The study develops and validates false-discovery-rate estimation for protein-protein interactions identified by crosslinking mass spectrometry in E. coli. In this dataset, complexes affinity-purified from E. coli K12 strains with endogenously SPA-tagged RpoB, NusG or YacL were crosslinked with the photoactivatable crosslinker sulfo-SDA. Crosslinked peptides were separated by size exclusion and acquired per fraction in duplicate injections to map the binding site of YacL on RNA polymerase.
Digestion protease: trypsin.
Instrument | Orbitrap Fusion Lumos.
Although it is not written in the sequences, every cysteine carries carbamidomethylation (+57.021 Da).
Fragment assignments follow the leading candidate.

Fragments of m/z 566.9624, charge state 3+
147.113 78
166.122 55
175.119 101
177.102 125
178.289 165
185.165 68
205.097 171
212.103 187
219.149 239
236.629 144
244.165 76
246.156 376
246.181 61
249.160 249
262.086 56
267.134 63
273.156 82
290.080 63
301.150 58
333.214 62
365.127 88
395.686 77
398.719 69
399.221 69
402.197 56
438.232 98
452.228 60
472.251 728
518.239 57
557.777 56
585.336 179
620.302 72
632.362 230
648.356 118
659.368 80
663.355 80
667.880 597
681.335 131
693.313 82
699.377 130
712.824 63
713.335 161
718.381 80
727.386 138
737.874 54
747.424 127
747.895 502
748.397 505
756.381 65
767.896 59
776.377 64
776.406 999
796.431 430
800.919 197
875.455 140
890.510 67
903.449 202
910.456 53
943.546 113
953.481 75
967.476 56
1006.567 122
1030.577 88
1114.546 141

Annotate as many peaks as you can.
175.119 = y1 | 246.156 = y2 | 472.251 = y4 | 236.629 = y4²⁺ | 585.336 = y5 | 699.377 = y6 | 796.431 = y7 | 398.719 = y7²⁺ | 1006.567 = y9 | 632.362 = y11²⁺ | 667.880 = y12²⁺ | 747.895 = y13²⁺ | 776.406 = y14²⁺ | 205.097 = b2 | 365.127 = b3 | 693.313 = b6 | 395.686 = b7²⁺ | 903.449 = b8 | 452.228 = b8²⁺ | 1114.546 = b10 | 557.777 = b10²⁺ | 659.368 = y12-NH3²⁺ | 767.896 = y14-NH3²⁺ | 177.102 = a2 | 875.455 = a8 | 212.103 = internal PN | 399.221 = y7²⁺ M+1 | 748.397 = y13²⁺ M+1

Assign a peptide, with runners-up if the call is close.
* FGCATRPIPNLPEAR | 0.99

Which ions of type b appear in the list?
b2, b3, b6, b7, b8 and b10.

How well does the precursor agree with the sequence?
The calculated m/z comes out at 566.9630, for an error of -1.1 ppm.